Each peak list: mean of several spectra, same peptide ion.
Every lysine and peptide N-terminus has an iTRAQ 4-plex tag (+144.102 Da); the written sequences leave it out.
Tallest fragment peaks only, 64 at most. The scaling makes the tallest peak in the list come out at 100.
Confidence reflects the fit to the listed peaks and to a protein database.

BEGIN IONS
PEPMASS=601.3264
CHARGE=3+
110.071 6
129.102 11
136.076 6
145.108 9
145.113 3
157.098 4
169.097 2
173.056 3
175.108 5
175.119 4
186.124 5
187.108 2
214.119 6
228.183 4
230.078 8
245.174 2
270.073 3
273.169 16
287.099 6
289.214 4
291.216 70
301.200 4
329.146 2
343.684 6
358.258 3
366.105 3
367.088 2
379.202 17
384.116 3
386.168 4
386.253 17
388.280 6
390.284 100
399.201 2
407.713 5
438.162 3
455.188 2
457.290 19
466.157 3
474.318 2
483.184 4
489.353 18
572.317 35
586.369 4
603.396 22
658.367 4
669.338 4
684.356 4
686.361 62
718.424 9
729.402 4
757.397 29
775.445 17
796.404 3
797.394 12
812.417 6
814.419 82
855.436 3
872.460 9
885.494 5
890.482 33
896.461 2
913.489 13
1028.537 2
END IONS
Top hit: QIADNAGVNGDNVVK
Match confidence: confident, 99%
PTMs: only the fixed ones; Matched intensity: 80%; Bonds covered: 14 of 14
Annotated peaks: internal GV-CO at 129.10, whole tag at 145.11, internal GV at 157.10, internal GD at 173.06, internal VN-CO at 186.12, internal VN at 214.12, internal DN at 230.08, b1 at 273.17, internal NGD at 287.10, y1 at 291.22, internal DNV at 329.15, a2 at 358.26, internal VNGD at 386.17, b2 at 386.25, y2 at 390.28, b3 at 457.29, y3 at 489.35, b4 at 572.32, y4-NH3 at 586.37, y4 at 603.40, a5 at 658.37, b5-NH3 at 669.34, b5 at 686.36, y5 at 718.42, a6 at 729.40, b6 at 757.40, y6 at 775.45, b7-H2O at 796.40, b7-NH3 at 797.39, b7 at 814.42, y7-NH3 at 872.46, a8 at 885.49, b8-NH3 at 896.46, b8 at 913.49

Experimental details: This sample is of Plasmodium falciparum origin. The method of fragmentation was HCD.